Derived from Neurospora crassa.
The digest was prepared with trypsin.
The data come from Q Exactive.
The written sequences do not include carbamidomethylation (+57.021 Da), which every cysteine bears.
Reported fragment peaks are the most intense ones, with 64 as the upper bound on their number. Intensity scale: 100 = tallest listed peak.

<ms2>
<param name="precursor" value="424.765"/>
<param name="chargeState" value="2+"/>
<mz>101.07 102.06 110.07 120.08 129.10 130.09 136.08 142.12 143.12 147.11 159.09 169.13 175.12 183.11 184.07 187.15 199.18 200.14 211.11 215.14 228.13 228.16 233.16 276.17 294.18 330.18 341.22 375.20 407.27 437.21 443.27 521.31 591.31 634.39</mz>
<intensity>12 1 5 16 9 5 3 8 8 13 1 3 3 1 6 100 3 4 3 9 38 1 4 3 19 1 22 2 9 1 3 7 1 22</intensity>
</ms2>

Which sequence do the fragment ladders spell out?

Precursor (2+) at m/z 424.765: neutral mass 847.515 Da.

Here is the y series, read from the C-terminus and starting from water plus a proton (19.018):
y1 147.11: +128.09 = K
y2 294.18: +147.07 = F
y3 407.27: +113.09 = L/I
y4 521.31: +114.04 = N
y5 634.39: +113.08 = L/I
Remaining mass between the last y ion and MH+: 214.13 = possibly L/I + T (order not shown)

So far the sequence reads [214.13]LNLFK, with masses in place of the unread parts. Leu and Ile weigh the same, so both are written L.

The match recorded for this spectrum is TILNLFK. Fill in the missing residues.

214.13: TI, 214.132 by calculation
Calculated mass 847.517 Da; observed 847.515 Da.

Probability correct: 99%
Explained peaks: imm. F 120.08, y1-H2O 129.10, y1-NH3 130.09, y1 147.11, a2 187.15, internal LN-CO 200.14, b2 215.14, internal LN 228.13, y2-H2O 276.17, y2 294.18, internal ILN 341.22, internal NLF 375.20, y3 407.27, y4 521.31, y5 634.39